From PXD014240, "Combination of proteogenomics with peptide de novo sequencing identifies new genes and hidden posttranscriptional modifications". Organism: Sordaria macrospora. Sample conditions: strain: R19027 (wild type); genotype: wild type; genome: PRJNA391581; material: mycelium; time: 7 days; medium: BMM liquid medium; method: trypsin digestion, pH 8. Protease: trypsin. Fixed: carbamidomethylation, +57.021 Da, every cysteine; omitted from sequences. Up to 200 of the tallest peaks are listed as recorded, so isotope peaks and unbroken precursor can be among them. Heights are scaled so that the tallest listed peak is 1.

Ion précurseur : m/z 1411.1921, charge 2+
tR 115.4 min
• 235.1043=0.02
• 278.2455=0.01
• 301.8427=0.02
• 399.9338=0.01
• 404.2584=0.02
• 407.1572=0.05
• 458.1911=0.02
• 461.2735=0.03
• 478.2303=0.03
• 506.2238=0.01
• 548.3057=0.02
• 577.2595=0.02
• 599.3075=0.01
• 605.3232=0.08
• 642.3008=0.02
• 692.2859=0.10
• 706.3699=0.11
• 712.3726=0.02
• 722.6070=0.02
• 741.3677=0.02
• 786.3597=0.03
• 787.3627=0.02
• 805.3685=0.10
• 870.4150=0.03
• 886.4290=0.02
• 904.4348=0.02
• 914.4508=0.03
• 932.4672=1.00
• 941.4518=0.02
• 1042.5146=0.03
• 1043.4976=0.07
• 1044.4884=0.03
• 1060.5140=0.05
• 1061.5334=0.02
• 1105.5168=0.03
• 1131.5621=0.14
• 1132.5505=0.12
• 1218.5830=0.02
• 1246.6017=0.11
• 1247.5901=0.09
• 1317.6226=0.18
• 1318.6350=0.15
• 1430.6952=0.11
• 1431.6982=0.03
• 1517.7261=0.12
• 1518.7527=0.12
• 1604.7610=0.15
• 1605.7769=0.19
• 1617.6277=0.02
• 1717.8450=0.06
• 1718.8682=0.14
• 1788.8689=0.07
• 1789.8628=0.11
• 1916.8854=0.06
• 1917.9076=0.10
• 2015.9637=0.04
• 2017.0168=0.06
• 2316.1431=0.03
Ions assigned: 404.2584: y4 | 461.2735: y5 +G | 548.3057: y6 +S | 605.3232: y7 +G | 706.3699: y8 +T | 932.4672: y10 +PE | 1060.5140: y11 +Q | 1131.5621: y12 +A | 1246.6017: y13 +D | 1317.6226: y14 +A | 1430.6952: y15 +L | 1517.7261: y16 +S | 1604.7610: y17 +S | 1717.8450: y18 +L | 1788.8689: y19 +A | 1917.9076: y20 +E | 2017.0168: y21 +V | 2316.1431: y24 +ADI | 235.1043: b2 +YA | 407.1572: b4 +GD | 506.2238: b5 +V | 577.2595: b6 +A | 692.2859: b7 +D | 805.3685: b8 +I | 904.4348: b9 +V | 914.4508: y10-H2O | 1042.5146: y11-H2O | 1043.4976: y11-NH3 | 886.4290: b9-H2O | 478.2303: a5 | 1318.6350: y14 isotope | 1431.6982: y15 isotope | 1605.7769: y17 isotope | 1789.8628: y19 isotope
Shortlist:
1. YAGDVADIVEALSSLADAQPETGSGSGLK, firm
Mods: none; Molecular formula: C120H193N31O47; Cleavages seen: 22 of 28; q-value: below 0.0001; Neutral mass: 2820.370 Da